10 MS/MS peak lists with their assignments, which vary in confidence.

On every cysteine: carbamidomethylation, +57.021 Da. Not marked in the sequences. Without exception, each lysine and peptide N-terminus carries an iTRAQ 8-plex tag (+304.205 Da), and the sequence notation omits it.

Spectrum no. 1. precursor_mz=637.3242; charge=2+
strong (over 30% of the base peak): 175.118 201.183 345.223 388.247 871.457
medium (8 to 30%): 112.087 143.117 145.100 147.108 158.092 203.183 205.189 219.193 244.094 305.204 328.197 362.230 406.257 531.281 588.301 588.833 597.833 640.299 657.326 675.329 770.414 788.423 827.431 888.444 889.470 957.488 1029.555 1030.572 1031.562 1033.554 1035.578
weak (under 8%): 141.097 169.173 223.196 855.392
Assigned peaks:
- y1 +R, 175.118
- y3 +GL, 345.223
- y5 +GE, 531.281
- y6 +G, 588.301
- b1 +T, 406.257
- y1-NH3, 158.092
- y3-NH3, 328.197
- y7-H3PO4, 657.326
- y8-H3PO4, 770.414
- b7-H3PO4, 888.444
- int GGE, 244.094
- imm R-NH3, 112.087
Best candidate: TLS(ph)GGEGLR (confidence 0.85) / T(ph)LSGGEGLR (confidence 0.10)
Cleavages seen: 5 of 8; Measured neutral mass: 1272.634 Da

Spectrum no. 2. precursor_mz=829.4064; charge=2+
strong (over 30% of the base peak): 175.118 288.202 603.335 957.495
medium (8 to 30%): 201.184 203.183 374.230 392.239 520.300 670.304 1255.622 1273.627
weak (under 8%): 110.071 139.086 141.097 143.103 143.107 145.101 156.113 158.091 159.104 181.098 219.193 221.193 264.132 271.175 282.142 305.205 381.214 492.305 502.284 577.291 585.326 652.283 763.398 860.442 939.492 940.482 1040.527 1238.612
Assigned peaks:
- y1 +R, 175.118
- y2 +I, 288.202
- y5 +SSD, 577.291
- y7 +SV, 763.398
- y8 +P, 860.442
- y9 +P, 957.495
- b1 +S, 392.239
- b2 +Q, 520.300
- y1-NH3, 158.091
- y2-NH3, 271.175
- y9-H2O, 939.492
- y10-H3PO4, 1040.527
- b3-H3PO4, 603.335
- a2, 492.305
- int PPS-H2O, 264.132
- int PPS, 282.142
- int PPSV, 381.214
- y9-H2O 13C, 940.482
Best candidate: SQT(ph)PPSVSSDIR (confidence 0.99)
Cleavages seen: 8 of 11; Measured neutral mass: 1656.798 Da

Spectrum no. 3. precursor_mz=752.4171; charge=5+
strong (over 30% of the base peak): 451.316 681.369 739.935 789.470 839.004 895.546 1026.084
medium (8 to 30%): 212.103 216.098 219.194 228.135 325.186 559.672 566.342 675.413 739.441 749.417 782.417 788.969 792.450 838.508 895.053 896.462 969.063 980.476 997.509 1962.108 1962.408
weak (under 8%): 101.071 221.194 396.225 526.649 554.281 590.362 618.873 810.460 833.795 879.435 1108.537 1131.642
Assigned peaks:
- y1 +K, 451.316
- y2 +D, 566.342
- y3 +D, 681.369
- y4 +T, 782.417
- y5 +N, 896.462
- y6 +T, 997.509
- b5 2+, 590.362
- b6 2+ +G, 618.873
- b7 2+ +L, 675.413
- b8 2+ +E, 739.935
- b9 2+ +V, 789.470
- b10 2+ +V, 839.004
- b11 2+ +L, 895.546
- b12 2+ +M(ox), 969.063
- b13 2+ +N, 1026.084
- b15 2+ +PN, 1131.642
- y5-NH3, 879.435
- y6-NH3, 980.476
- y7-NH3, 1108.537
- y7-H2O 2+, 554.281
- int NP, 212.103
- int TN, 216.098
- int NI, 228.135
- int PNI, 325.186
- int PNIA, 396.225
- imm Q, 101.071
Best candidate: ALKEEGLEVVLM(ox)NPNIASVQTNTDDK at M+1 (confidence 0.95)
Cleavages seen: 16 of 25; Measured neutral mass: 3757.049 Da (M+1 peak)

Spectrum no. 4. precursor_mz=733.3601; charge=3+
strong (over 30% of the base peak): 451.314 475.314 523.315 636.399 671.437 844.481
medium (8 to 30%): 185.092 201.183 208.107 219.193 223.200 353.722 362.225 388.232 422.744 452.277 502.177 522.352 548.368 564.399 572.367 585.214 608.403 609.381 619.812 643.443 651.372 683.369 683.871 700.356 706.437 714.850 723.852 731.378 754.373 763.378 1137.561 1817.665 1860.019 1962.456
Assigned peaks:
- y1 +K, 451.314
- y2 +A, 522.352
- y3 +S, 609.381
- y4 +P, 706.437
- y4 2+, 353.722
- b1 +F, 452.277
- b2 +A, 523.315
- b3 +I, 636.399
- b8, 1137.561
- y5-H3PO4 2+, 388.232
- a3, 608.403
- int PSSDD, 502.177
Best candidate: FAIPSSDDTSS(ph)PSAK (confidence 0.90) / FAIPSSDDTS(ph)SPSAK (confidence 0.05)
Cleavages seen: 8 of 14; Measured neutral mass: 2197.058 Da

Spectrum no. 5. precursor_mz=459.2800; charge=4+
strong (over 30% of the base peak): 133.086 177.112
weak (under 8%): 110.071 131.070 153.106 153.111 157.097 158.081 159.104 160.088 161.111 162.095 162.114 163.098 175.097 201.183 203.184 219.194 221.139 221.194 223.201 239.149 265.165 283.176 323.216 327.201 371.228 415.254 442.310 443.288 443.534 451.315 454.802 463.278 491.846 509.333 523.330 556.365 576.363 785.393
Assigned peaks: none made
Best candidate: no confident match
Measured neutral mass: 1833.091 Da

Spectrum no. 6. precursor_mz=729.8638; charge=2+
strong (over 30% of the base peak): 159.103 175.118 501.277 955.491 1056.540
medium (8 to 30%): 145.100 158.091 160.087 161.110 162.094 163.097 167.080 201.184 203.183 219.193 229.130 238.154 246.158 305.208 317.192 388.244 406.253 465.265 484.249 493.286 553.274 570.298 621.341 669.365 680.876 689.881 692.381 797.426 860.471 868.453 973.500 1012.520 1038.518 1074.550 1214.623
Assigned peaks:
- y1 +R, 175.118
- y2 +A, 246.158
- y3 +A, 317.192
- y5 +PS, 501.277
- b1 +T, 406.253
- b2 +S, 493.286
- b4 +AG, 621.341
- b5 +A, 692.381
- y1-NH3, 158.091
- y2-NH3, 229.130
- y5-NH3, 484.249
- y6-H3PO4, 570.298
- y7-H3PO4, 669.365
- y9-H3PO4, 797.426
- y10-H3PO4, 868.453
- y11-H3PO4, 955.491
- b7-H3PO4, 860.471
- prec-H3PO4 2+, 680.876
- intact tag, 305.208
Best candidate: TSAGAVS(ph)PSAAR (confidence 0.99)
Cleavages seen: 8 of 11; Measured neutral mass: 1457.713 Da

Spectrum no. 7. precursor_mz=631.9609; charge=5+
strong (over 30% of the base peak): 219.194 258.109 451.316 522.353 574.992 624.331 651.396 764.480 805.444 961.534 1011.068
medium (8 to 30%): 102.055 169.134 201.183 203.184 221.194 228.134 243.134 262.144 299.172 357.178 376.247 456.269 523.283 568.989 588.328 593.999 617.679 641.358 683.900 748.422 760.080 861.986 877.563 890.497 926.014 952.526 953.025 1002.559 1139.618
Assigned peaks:
- y1 +K, 451.316
- y2 +A, 522.353
- y3 +E, 651.396
- y4 +L, 764.480
- y5 +L, 877.563
- b1 +A, 376.247
- b2 +M(ox), 523.283
- b3 +T, 624.331
- b7 2+, 683.900
- b8 2+ +E, 748.422
- b9 2+ +N, 805.444
- b10 2+ +I, 861.986
- b11 2+ +G, 890.497
- b12 2+ +A, 926.014
- b13 2+ +A, 961.534
- b14 2+ +V, 1011.068
- b16 2+ +QE, 1139.618
- b13-H2O 2+, 952.526
- b13-NH3 2+, 953.025
- b14-NH3 2+, 1002.559
- int NI, 228.134
- int EL, 243.134
- int QE, 258.109
- int AVQ, 299.172
- int ENI, 357.178
- imm E, 102.055
Best candidate: AM(ox)TPVNKENIGAAVQELLEAK at M+1 (confidence 0.95)
Cleavages seen: 16 of 20; Measured neutral mass: 3154.768 Da (M+1 peak)

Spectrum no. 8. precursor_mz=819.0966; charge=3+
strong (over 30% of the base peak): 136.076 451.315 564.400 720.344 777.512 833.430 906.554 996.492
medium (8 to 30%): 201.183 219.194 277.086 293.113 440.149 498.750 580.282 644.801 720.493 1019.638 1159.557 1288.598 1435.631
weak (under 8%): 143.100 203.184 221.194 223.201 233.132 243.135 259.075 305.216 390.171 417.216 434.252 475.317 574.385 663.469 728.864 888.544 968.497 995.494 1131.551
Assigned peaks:
- y1 +K, 451.315
- y2 +I, 564.400
- y3 +V, 663.469
- y4 +G, 720.493
- y5 +G, 777.512
- y6 +E, 906.554
- y7 +I, 1019.638
- b1 +E, 434.252
- b4 +GND, 720.344
- b5 +L, 833.430
- b6 +Y, 996.492
- b7 +Y, 1159.557
- b8 +E, 1288.598
- b9 +M(ox), 1435.631
- y6-H2O, 888.544
- a6, 968.497
- a7, 1131.551
- int IE, 243.135
- int EM(ox)-H2O, 259.075
- int EM(ox), 277.086
- int YE, 293.113
- int EM(ox)I, 390.171
- int YEM(ox), 440.149
- imm Y, 136.076
- intact tag, 305.216
Best candidate: EGNDLYYEM(ox)IEGGVIK at M+1 (confidence 0.99)
Cleavages seen: 13 of 15; Measured neutral mass: 2454.268 Da (M+1 peak)

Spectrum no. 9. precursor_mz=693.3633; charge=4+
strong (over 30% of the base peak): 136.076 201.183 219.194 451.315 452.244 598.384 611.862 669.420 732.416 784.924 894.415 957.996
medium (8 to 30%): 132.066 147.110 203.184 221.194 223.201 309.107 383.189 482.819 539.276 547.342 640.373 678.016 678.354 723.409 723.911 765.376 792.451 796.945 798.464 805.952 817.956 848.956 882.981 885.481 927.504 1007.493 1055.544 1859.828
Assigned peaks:
- y1 +K, 451.315
- y2 +F, 598.384
- y3 +A, 669.420
- y4 +E, 798.464
- y5 +E, 927.504
- y8 2+ +KQM(ox), 817.956
- b1 +M(ox), 452.244
- b2 +S, 539.276
- b4 +PE, 765.376
- b5 +E, 894.415
- b6 +I, 1007.493
- b8 2+ +EK, 784.924
- b9 2+ +Q, 848.956
Best candidate: M(ox)SPEEIEKQM(ox)EEAFK (confidence 0.99)
Cleavages seen: 13 of 14; Measured neutral mass: 2769.424 Da

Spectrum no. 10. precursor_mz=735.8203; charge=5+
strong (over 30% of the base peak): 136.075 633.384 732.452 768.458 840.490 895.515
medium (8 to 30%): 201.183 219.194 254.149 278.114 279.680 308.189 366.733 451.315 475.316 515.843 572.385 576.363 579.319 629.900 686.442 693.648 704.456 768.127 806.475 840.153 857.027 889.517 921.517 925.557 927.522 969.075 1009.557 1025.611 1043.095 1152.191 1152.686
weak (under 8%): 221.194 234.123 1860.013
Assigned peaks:
- y1 +K, 451.315
- y3 2+ +FK, 515.843
- y4 2+ +L, 572.385
- y5 2+ +D, 629.900
- y6 2+ +L, 686.442
- y9 2+ +NQV, 857.027
- y10 2+ +H, 925.557
- y11 2+ +S, 969.075
- y12 2+ +I, 1025.611
- y15 2+ +PGV, 1152.191
- y15 3+, 768.458
- y16 3+ +N, 806.475
- y17 3+ +T, 840.153
- b2 +GL, 475.316
- b3 +T, 576.363
- b4 +G, 633.384
- b5 +V, 732.452
- b6 +Y, 895.515
- b7 +N, 1009.557
- a5, 704.456
- int PGV, 254.149
- int YN, 278.114
- imm Y, 136.075
- y17 3+ 13C, 840.490
- y15 2+ 13C, 1152.686
Best candidate: GLTGVYNFTNPGVISHNQVLDLFKK at M+1 (confidence 0.85) / GLTGVYNFTN(deam)PGVISHNQVLDLFKK (confidence 0.15)
Cleavages seen: 18 of 24; Measured neutral mass: 3674.065 Da (M+1 peak)

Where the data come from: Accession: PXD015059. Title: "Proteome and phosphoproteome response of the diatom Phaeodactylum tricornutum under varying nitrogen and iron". The sample was taken from Phaeodactylum tricornutum. The diatom Phaeodactylum tricornutum was grown under varying iron levels over a diel cycle, or under short-term nitrogen changes with different nitrogen sources. The proteome and phosphoproteome were profiled with iTRAQ labelling to find phosphorylation changes tied to nutrient status. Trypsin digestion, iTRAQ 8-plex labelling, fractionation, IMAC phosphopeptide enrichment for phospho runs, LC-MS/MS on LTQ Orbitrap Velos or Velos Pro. Instrument for these spectra: LTQ Orbitrap Velos.